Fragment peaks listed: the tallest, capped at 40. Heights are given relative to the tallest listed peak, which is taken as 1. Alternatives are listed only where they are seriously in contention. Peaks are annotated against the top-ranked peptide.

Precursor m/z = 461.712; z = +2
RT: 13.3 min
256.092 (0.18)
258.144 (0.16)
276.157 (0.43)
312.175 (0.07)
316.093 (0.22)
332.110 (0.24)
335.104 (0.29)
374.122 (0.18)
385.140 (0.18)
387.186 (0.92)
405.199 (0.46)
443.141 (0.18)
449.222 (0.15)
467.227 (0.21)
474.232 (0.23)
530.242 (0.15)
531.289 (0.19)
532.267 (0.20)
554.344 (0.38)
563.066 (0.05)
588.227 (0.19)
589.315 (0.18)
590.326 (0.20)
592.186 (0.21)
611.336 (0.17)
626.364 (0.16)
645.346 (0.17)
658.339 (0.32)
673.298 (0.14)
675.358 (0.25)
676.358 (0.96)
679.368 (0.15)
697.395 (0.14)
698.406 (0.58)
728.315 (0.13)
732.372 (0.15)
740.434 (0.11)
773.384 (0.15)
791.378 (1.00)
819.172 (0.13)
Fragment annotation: y2 +EK at 276.157 | y3 +E at 405.199 | y5 +AL at 589.315 | y6 +S at 676.358 | y7 +D at 791.378 | y2-H2O at 258.144 | y3-H2O at 387.186 | y6-H2O at 658.339 | b3-H2O at 316.093
Likeliest peptide: MDSALEEK, confident
Modifications: none | Molecular formula: C37H63N9O16S | Monoisotopic mass: 921.4113 Da | Bonds covered: 5 of 7 | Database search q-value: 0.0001 | Protein: O-succinylbenzoic acid--CoA ligase (SAMN05444388_102338, A0A1M5J128) | Position in protein: 169-176

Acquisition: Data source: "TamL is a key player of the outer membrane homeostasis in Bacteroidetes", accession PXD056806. Organism of origin: Flavobacterium johnsoniae. Conditions of this sample: medium: CYE medium. Proteolysis: trypsin. Measurements were performed with timsTOF Pro as the instrument.